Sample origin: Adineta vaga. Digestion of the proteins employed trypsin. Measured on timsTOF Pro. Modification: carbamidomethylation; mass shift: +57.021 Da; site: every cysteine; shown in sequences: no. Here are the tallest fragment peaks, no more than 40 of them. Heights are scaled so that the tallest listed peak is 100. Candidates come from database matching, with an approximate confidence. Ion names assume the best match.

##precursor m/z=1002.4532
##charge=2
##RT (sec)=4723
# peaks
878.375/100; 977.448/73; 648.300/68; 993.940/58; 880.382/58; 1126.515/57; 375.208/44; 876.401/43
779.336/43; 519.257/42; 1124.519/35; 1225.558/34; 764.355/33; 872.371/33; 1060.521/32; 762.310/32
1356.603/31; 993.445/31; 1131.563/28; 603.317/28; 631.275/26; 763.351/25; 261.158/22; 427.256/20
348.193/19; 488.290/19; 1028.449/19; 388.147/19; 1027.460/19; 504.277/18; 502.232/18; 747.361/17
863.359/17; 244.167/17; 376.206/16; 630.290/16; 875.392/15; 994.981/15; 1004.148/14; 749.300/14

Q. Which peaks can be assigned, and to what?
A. y2 = 244.167 | y3 = 375.208 | y4 = 488.290 | y5 = 603.317 | y6 = 763.351 | y7 = 878.375 | y8 = 977.448 | y9 = 1124.519 | y10 = 1225.558 | y11 = 1356.603 | y15(2+) = 872.371 | b2 = 261.158 | b3 = 348.193 | b5 = 519.257 | b6 = 648.300 | b7 = 779.336 | b8 = 880.382 | b9 = 1027.460 | b10 = 1126.515 | b5-NH3 = 502.232 | b6-H2O = 630.290 | b6-NH3 = 631.275 | b7-NH3 = 762.310 | b8-NH3 = 863.359 | precursor-H2O(2+) = 993.445 | precursor-NH3(2+) = 993.940 | internal SGNE = 388.147

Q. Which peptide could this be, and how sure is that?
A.
- FLSGNEMTFVDCDIMPK	99%

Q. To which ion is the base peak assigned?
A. At m/z 878.375: y7, corresponding to the last 7 residues (DCDIMPK), charge 1+.

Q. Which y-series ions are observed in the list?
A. y2, y3, y4, y5, y6, y7, y8, y9, y10, y11 and y15.